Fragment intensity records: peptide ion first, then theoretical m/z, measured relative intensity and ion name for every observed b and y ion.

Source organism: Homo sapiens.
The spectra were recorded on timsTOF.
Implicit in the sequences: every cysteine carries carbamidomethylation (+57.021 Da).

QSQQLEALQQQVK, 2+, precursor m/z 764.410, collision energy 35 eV
344.1565; 637 <b3>,
472.2150; 558 <b4>,
630.3569; 999 <y5>,
743.4410; 490 <y6>,
814.4781; 813 <y7>,
943.5208; 558 <y8>,
1056.6047; 676 <y9>,
1184.6633; 362 <y10>

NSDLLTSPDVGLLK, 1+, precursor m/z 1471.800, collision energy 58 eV
430.3024; 607 <y4>,
529.3708; 681 <y5>,
741.4505; 290 <y7>,
828.4825; 420 <y8>,
929.5302; 439 <y9>,
1042.5051; 103 <b10>,
1155.6984; 411 <y11>,
1212.6107; 999 <b12>,
1325.6947; 467 <b13>

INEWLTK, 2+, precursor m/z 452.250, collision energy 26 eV
228.1343; 311 <b2>,
248.1605; 139 <y2>,
357.1768; 152 <b3>,
361.2445; 21 <y3>,
543.2562; 92 <b4>,
547.3239; 135 <y4>,
656.3402; 114 <b5>,
676.3665; 328 <y5>,
790.4094; 999 <y6>

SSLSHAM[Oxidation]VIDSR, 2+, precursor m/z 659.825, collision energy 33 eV
262.1510; 602 <y2>,
377.1779; 320 <y3>,
490.2620; 653 <y4>,
512.2463; 999 <b5>,
583.2834; 884 <b6>,
589.3304; 833 <y5>,
730.3188; 960 <b7>,
736.3658; 922 <y6>,
807.4029; 320 <y7>,
829.3873; 781 <b8>,
942.4713; 819 <b9>,
944.4619; 858 <y8>,
1057.4983; 922 <b10>

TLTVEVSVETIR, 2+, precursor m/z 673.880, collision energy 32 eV
215.1390; 629 <b2>,
415.2551; 480 <b4>,
518.2933; 999 <y4>,
544.2977; 574 <b5>,
617.3617; 79 <y5>,
704.3937; 448 <y6>,
803.4622; 448 <y7>,
932.5048; 393 <y8>,
1031.5731; 716 <y9>,
1132.6208; 362 <y10>

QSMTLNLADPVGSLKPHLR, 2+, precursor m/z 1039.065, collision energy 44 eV
448.1860; 849 <b4>,
522.3147; 999 <y4>,
650.4097; 838 <y5>,
763.4937; 687 <y6>,
788.3971; 537 <b7>,
974.4612; 784 <b9>,
1006.6156; 408 <y9>,
1103.6683; 719 <y10>,
1218.6953; 601 <y11>,
1314.6359; 107 <b13>

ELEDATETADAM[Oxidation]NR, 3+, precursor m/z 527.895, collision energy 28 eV
347.1529; 51 <y6++>,
372.1765; 568 <b3>,
436.1973; 396 <y3>,
487.2035; 279 <b4>,
507.2344; 999 <y4>,
558.2406; 477 <b5>,
622.2614; 659 <y5>,
659.2883; 183 <b6>,
693.2985; 963 <y6>,
794.3461; 193 <y7>,
889.3785; 390 <b8>,
923.3887; 243 <y8>,
1024.4364; 431 <y9>,
1075.4426; 289 <b10>

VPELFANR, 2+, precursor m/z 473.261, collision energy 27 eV
360.1990; 132 <y3>,
439.2551; 441 <b4>,
507.2674; 252 <y4>,
620.3515; 999 <y5>,
749.3940; 709 <y6>,
846.4468; 364 <y7>

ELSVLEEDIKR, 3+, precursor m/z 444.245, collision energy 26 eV
303.2139; 399 <y2>,
330.1660; 310 <b3>,
416.2980; 310 <y3>,
451.7507; 999 <y7++>,
501.2849; 615 <y8++>,
531.3250; 554 <y4>,
544.8010; 760 <y9++>,
601.3430; 385 <y10++>,
660.3675; 929 <y5>,
789.4101; 394 <y6>,
800.4036; 220 <b7>,
902.4942; 525 <y7>,
1001.5626; 361 <y8>,
1088.5946; 56 <y9>